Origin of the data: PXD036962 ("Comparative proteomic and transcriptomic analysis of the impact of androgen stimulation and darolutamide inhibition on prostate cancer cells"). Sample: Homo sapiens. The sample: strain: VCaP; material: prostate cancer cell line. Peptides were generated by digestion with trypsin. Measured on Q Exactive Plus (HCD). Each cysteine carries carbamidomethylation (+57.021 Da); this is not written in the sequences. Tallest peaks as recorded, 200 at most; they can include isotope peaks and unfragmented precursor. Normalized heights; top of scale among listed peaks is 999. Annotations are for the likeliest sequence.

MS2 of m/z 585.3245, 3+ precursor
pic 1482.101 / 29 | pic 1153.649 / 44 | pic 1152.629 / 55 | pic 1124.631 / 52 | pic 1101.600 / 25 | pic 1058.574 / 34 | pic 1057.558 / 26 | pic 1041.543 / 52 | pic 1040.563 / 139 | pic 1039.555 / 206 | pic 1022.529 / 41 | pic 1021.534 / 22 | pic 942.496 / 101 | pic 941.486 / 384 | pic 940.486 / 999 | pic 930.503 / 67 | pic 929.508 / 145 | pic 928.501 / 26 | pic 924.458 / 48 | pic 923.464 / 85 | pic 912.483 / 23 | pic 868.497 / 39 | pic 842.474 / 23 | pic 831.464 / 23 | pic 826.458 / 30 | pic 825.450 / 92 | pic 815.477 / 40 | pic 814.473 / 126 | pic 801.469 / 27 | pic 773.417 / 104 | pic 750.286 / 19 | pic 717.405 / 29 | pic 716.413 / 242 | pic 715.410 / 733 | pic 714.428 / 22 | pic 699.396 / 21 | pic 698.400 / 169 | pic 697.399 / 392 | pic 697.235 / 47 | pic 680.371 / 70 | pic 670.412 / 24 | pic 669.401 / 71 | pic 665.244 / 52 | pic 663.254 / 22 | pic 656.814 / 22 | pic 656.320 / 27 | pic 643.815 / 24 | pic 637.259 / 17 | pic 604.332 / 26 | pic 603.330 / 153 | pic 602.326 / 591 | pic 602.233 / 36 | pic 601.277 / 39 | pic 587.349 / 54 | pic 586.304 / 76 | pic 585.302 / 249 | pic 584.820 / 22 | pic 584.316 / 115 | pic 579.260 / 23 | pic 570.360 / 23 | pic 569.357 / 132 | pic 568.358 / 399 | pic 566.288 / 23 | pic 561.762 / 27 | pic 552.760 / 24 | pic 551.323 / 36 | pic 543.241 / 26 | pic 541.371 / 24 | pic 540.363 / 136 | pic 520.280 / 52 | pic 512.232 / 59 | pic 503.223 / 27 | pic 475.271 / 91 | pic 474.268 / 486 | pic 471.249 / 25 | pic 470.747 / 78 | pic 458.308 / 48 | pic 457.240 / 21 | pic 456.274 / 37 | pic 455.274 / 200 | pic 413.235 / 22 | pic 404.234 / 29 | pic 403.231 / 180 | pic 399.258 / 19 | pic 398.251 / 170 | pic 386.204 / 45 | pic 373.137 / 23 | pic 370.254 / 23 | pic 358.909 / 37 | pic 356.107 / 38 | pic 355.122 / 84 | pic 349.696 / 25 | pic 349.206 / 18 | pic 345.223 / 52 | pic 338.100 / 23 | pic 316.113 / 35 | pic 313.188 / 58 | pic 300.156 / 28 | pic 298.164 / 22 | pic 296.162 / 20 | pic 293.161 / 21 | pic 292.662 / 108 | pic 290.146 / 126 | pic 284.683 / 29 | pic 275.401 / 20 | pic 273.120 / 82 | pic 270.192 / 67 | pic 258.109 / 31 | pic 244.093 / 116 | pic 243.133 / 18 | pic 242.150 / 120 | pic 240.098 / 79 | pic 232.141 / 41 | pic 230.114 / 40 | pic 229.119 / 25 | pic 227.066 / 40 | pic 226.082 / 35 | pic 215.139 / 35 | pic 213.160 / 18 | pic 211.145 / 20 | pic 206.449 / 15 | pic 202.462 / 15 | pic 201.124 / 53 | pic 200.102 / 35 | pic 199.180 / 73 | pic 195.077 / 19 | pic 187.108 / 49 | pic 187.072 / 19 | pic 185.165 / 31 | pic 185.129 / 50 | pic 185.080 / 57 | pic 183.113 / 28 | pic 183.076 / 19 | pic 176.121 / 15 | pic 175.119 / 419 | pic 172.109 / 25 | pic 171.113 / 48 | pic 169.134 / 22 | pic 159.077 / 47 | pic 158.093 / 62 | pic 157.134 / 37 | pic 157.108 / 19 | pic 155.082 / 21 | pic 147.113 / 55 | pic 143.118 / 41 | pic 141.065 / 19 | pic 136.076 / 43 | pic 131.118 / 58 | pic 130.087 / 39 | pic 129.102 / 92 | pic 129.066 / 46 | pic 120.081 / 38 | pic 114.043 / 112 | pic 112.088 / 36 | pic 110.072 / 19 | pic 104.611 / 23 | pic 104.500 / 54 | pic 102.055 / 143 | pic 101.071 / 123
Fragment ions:
  175.119 y1+ +R
  290.146 y2+ +D
  403.231 y3+ +I
  474.268 y4+ +A
  602.326 y5+ +Q
  715.410 y6+ +L
  814.473 y7+ +V
  929.508 y8+ +D
  1057.558 y9+ +Q
  270.192 b2+ +RL
  398.251 b3+ +Q
  455.274 b4+ +G
  568.358 b5+ +L
  284.683 b5++
  697.399 b6+ +E
  349.206 b6++
  413.235 b7++ +Q
  940.486 b8+ +D
  470.747 b8++
  1039.555 b9+ +V
  520.280 b9++
  1152.629 b10+ +L
  157.108 y1-H2O+
  158.093 y1-NH3+
  273.120 y2-NH3+
  386.204 y3-NH3+
  457.240 y4-NH3+
  292.662 y5-H2O++
  349.696 y6-NH3++
  912.483 y8-NH3+
  680.371 b6-NH3+
  923.464 b8-NH3+
  1021.534 b9-H2O+
  1022.529 b9-NH3+
  370.254 a3+
  540.363 a5+
  669.401 a6+
  143.118 internal GL-CO
  157.134 internal AI-CO
  171.113 internal GL
  172.109 internal QA-CO
  185.129 internal AI
  185.165 internal VL-CO
  200.102 internal QA
  201.124 internal ID-CO
  213.160 internal VL
  215.139 internal LE-CO
  229.119 internal ID
  230.114 internal EQ-CO
  240.098 internal EQ-H2O
  242.150 internal LQ
  243.133 internal LE
  244.093 internal QD
  258.109 internal EQ
  300.156 internal GLE
  313.188 internal LQA
  373.137 internal EQD
  101.071 imm(Q)
  102.055 imm(E)
  112.088 imm(R-NH3)
  176.121 y1+ iso1
  293.161 y5-H2O++ iso1
  399.258 b3+ iso1
  404.234 y3+ iso1
  456.274 b4+ iso1
  471.249 b8++ iso1
  475.271 y4+ iso1
  541.371 a5+ iso1
  569.357 b5+ iso1
  570.360 b5+ iso2
  603.330 y5+ iso1
  604.332 y5+ iso2
  698.400 b6+ iso1
  716.413 y6+ iso1
  815.477 y7+ iso1
  930.503 y8+ iso1
  941.486 b8+ iso1
  942.496 b8+ iso2
  1040.563 b9+ iso1
Putative peptide: RLQGLEQDVLQAIDR
How sure: near certain
Lower-ranked matches: n/a
Monoisotopic mass: 1752.9482 Da
Precursor mass error: +2.0 ppm
Explained intensity: 74%
Bond coverage: 13 of 14
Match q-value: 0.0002
Protein match: NCK-interacting protein with SH3 domain (NCKIPSD, Q9NZQ3)
Residues: 55-69
Neutral mass: 1752.952 Da
Order taken from the database: R1-L2